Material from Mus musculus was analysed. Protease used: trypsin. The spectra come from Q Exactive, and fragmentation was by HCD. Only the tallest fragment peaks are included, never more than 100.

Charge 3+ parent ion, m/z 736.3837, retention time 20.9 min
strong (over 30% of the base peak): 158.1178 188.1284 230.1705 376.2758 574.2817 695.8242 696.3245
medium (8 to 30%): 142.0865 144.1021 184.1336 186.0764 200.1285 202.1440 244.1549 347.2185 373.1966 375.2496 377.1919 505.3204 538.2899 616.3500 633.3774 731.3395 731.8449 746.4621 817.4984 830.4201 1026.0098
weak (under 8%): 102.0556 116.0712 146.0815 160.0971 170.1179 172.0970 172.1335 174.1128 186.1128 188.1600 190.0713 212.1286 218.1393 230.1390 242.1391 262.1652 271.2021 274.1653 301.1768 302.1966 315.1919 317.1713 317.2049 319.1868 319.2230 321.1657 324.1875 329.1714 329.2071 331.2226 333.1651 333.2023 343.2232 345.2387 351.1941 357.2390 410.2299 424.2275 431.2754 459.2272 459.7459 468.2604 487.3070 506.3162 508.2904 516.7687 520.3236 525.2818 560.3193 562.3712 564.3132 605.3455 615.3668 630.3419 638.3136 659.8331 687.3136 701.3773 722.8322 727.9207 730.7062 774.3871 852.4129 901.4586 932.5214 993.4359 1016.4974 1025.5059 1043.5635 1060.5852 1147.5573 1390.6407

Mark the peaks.
376.2758 -> y1; 505.3204 -> y2; 633.3774 -> y3; 746.4621 -> y4; 817.4984 -> y5; 932.5214 -> y6; 1060.5852 -> y7; 317.2049 -> b1; 324.1875 -> b4^2+; 424.2275 -> b6^2+; 459.7459 -> b7^2+; 516.7687 -> b8^2+; 1147.5573 -> b9; 574.2817 -> b9^2+; 638.3136 -> b10^2+; 1390.6407 -> b11; 695.8242 -> b11^2+; 731.3395 -> b12^2+; 487.3070 -> y2-18; 244.1549 -> y2-18^2+; 615.3668 -> y3-18; 616.3500 -> y3-17; 1043.5635 -> y7-17; 630.3419 -> b4-17; 701.3773 -> b5-17; 351.1941 -> b5-17^2+; 830.4201 -> b6-17; 901.4586 -> b7-17; 687.3136 -> b11-17^2+; 722.8322 -> b12-17^2+; 730.7062 -> parent-17^3+; 102.0556 -> imm. E; 230.1705 -> whole tag; 696.3245 -> b11^2+ iso1; 731.8449 -> b12^2+ iso1

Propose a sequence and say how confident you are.
(tmt)-SSSRAEANDQDAIQEK(tmt) (prob. 99%)

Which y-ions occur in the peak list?
y1, y2, y3, y4, y5, y6 and y7.

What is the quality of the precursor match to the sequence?
Error in ppm: +2.8 (calculated m/z 736.3817).

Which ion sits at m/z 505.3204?
Identity of m/z 505.3204: y2 - the last 2 residues (EK), charge 1+.